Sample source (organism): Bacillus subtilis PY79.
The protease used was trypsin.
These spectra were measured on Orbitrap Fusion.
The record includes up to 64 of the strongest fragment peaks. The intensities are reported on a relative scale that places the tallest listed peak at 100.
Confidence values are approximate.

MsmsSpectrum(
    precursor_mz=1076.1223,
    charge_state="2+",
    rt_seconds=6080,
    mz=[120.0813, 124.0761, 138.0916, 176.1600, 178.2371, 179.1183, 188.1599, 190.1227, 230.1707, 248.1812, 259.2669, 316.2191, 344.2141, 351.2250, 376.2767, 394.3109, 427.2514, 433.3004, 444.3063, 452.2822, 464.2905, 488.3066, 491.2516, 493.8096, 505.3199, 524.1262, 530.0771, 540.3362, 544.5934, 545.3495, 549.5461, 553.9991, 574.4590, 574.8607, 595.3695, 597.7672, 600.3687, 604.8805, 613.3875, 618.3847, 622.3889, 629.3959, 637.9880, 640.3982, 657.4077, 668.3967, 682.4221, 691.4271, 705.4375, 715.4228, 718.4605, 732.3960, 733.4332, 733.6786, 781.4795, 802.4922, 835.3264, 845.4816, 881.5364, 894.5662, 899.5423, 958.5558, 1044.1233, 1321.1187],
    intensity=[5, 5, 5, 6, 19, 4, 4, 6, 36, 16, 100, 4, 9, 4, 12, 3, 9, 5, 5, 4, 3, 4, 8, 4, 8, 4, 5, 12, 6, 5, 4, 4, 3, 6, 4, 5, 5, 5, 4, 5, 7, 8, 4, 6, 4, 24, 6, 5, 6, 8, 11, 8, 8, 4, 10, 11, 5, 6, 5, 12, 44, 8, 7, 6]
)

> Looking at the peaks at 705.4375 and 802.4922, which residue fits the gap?
Gap: 97.0547 | Match: proline (P) | Residue mass: 97.0528

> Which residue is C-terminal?
K, that is, lysine.

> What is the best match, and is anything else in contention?
[TMT6plex]-NM[Oxidation]LQIIFFPPSIEK[TMT6plex]
Posterior probability: 99%

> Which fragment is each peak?
120.0813: immonium F; 230.1707: tag ion; 316.2191: a1; 344.2141: b1; 376.2767: y1; 427.2514: b2-CH4SO; 491.2516: b2; 505.3199: y2; 540.3362: b3-CH4SO; 668.3967: b4-CH4SO; 705.4375: y4; 732.3960: b4; 781.4795: b5-CH4SO; 802.4922: y5; 845.4816: b5; 881.5364: y6-H2O; 894.5662: b6-CH4SO; 899.5423: y6; 958.5558: b6; 1044.1233: precursor-CH4SO++

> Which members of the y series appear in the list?
y1, y2, y4, y5 and y6.

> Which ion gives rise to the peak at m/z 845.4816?
It is b5 at m/z 845.4816: the first 5 residues (NMLQI), charge 1+.

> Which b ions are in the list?
b1, b2, b4, b5 and b6.

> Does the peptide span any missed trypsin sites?
None present.